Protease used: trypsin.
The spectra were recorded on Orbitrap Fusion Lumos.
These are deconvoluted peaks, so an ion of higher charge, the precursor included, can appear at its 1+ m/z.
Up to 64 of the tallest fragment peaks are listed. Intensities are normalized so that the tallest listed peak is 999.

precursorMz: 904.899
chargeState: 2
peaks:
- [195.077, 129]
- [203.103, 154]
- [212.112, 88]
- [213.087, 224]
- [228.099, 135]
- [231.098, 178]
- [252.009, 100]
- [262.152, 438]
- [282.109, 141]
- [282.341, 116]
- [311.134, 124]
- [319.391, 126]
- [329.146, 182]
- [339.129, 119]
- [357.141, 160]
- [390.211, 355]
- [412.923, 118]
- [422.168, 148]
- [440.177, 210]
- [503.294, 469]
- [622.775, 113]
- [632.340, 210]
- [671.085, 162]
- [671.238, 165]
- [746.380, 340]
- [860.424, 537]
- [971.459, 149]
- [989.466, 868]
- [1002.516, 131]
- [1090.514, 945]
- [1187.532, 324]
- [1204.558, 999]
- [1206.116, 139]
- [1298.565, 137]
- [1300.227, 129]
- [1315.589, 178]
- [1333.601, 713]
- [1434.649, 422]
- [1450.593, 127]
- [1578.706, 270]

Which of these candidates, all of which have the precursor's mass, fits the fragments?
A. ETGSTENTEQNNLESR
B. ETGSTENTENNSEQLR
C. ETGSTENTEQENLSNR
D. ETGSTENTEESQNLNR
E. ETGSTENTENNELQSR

The answer is E. b and y ions matched in the spectrum: 9 for A, 10 for B, 8 for C, 8 for D and 13 for E.

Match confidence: almost certain
Peak labels:
  262.152 y2
  390.211 y3
  503.294 y4
  632.340 y5
  746.380 y6
  860.424 y7
  989.466 y8
  1090.514 y9
  1204.558 y10
  1333.601 y11
  1434.649 y12
  1578.706 y14
  231.098 b2
  971.459 y8-H2O
  1187.532 y10-NH3
  1315.589 y11-H2O
  213.087 b2-H2O
  357.141 b4-H2O
  203.103 a2